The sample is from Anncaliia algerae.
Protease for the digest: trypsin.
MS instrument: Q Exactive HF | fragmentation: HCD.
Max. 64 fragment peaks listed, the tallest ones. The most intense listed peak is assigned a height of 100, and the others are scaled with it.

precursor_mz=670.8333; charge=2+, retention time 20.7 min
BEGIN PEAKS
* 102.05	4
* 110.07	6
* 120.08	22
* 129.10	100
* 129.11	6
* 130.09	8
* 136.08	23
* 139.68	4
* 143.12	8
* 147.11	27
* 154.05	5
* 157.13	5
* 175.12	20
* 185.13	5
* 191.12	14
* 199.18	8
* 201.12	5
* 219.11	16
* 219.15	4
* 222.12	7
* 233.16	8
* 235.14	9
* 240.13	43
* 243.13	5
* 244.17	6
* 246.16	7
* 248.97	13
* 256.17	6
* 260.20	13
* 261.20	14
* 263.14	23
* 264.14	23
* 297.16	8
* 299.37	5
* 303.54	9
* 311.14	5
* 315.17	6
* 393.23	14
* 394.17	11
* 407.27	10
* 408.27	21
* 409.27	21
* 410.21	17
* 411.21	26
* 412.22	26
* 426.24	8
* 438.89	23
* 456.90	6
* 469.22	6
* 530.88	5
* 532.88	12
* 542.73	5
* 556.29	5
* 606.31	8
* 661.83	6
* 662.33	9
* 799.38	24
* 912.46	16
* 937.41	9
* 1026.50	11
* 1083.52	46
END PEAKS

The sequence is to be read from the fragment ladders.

Neutral precursor mass: 1339.652 Da, from m/z 670.8333 at charge 2+.

y ions in order from the C-terminus, measured from water plus a proton (19.018):
y1 175.12: +156.10 = R
y2 246.16: +71.04 = A
y3 393.23: +147.07 = F
y4 556.29: +163.06 = Y
y6 799.38: +243.09 = possibly D + Q, or E + N, or G + W (order not shown)
y7 912.46: +113.08 = L/I
y8 1026.50: +114.04 = N
y9 1083.52: +57.02 = G
The whole peptide (MH+) lies 257.14 above the last y ion, matching possibly E + K, or R + T (order not shown)

So far the sequence reads <gap 257.14>GNL<gap 243.09>YFAR, with masses in place of the unread parts. Each L may be isoleucine.

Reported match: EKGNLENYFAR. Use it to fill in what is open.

- EK: calculated 257.138, observed 257.14
- EN: calculated 243.086, observed 243.09
The peptide's calculated mass is 1339.652 Da.

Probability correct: 99%
Peak assignments: y1+ (175.12) | y2+ (246.16) | y3+ (393.23) | y4+ (556.29) | y6+ (799.38) | y7+ (912.46) | y8+ (1026.50) | y9+ (1083.52) | y10++ (606.31) | b3+ (315.17) | b2-H2O+ (240.13) | b3-H2O+ (297.16) | b5-NH3++ (263.14) | a1+ (102.05) | precursor-H2O++ (661.83) | precursor-NH3++ (662.33) | immonium F (120.08) | immonium R (129.11) | immonium Y (136.08)